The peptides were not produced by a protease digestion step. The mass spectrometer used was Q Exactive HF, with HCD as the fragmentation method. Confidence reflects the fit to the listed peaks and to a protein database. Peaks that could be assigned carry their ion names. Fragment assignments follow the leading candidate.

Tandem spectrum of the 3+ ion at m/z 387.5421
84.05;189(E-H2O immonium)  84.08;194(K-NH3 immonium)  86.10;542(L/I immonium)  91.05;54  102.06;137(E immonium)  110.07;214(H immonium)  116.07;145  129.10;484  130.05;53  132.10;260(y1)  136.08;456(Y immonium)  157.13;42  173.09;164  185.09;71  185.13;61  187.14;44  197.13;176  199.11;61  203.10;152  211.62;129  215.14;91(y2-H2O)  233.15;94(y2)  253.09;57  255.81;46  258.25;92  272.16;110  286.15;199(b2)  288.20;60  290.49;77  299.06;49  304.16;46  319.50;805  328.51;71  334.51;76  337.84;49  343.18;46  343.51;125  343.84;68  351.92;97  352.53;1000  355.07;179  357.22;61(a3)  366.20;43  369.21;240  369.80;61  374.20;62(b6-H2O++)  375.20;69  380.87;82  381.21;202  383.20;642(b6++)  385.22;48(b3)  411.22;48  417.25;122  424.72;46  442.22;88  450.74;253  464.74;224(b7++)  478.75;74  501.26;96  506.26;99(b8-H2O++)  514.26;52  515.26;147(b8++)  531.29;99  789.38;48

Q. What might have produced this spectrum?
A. REVKDHYTL (confidence 0.98)

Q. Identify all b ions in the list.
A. b2, b3, b6, b7 and b8.